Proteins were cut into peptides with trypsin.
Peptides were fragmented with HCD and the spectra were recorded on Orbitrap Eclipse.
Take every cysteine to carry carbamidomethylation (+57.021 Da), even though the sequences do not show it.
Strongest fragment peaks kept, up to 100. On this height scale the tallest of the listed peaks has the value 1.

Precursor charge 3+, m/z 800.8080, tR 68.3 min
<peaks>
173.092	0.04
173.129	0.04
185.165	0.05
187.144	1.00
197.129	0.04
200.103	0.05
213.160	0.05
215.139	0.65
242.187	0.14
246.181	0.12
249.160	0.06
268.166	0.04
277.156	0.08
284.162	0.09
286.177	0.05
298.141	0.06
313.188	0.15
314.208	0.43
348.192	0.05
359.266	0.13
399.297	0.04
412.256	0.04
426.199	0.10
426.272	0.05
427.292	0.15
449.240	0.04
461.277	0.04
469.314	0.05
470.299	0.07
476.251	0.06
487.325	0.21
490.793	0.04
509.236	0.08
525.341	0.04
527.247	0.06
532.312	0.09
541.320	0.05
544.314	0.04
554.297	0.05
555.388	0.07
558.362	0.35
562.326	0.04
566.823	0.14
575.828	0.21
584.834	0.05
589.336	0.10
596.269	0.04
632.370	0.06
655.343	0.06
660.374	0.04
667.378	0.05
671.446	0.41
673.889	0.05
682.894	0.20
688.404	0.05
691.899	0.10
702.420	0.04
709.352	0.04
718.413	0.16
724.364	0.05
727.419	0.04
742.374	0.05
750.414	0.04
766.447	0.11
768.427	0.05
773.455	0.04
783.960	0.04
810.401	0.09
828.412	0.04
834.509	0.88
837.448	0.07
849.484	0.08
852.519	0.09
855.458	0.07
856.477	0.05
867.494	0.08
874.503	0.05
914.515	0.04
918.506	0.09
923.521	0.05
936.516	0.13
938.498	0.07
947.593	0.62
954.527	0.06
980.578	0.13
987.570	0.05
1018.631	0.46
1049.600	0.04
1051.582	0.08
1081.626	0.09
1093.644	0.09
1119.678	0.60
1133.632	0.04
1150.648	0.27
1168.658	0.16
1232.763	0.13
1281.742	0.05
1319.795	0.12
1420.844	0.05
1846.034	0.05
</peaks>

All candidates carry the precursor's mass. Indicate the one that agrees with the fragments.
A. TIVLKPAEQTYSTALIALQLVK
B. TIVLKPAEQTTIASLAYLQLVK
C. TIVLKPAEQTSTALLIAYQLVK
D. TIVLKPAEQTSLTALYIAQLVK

D

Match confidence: 99%
Peak assignments:
* 187.144 = a2
* 834.509 = y7
* 215.139 = b2
* 947.593 = y8
* 1119.678 = y10
* 1018.631 = y9
* 314.208 = b3
* 671.446 = y6
* 558.362 = y5
* 1150.648 = b11-H2O
* 575.828 = b11-H2O++
* 487.325 = y4
* 682.894 = b13-H2O++
* 1168.658 = b11
* 718.413 = b14-H2O++
* 427.292 = b4
* 313.188 = internal IAQ
* 242.187 = internal LK
* 980.578 = b9
* 359.266 = y3
* 1232.763 = y11
* 1319.795 = y12
* 246.181 = y2
* 766.447 = y14-NH3++
* 691.899 = b13++
* 426.199 = internal PAEQ
* 1081.626 = b10
* 532.312 = b10-H2O++
* 852.519 = b8
* 1093.644 = y20++
* 277.156 = internal LY
* 470.299 = y4-NH3
* 555.388 = b5
* 298.141 = internal PAE
* 249.160 = internal LY-CO
* 476.251 = internal YIAQ
* 632.370 = b12-H2O++
* 527.247 = internal PAEQT
* 426.272 = internal IAQL
* 469.314 = y4-H2O
* 200.103 = internal AQ
* 185.165 = internal IV-CO
* 987.570 = y18++
* 1281.742 = b12
* 348.192 = internal ALY
* 286.177 = internal LTA
* 584.834 = b11++
* 541.320 = b10++
* 1846.034 = y17
* 1420.844 = y13
* 923.521 = y17++
* 213.160 = internal IV
* 412.256 = internal AQLV
* 461.277 = internal ALYI
* 490.793 = b9++
* 914.515 = y17-H2O++
* 783.960 = b15++
* 173.092 = internal TA
* 449.240 = internal TALY
* 197.129 = b2-H2O
* 268.166 = internal LTA-H2O
* 727.419 = b14++
* 399.297 = a4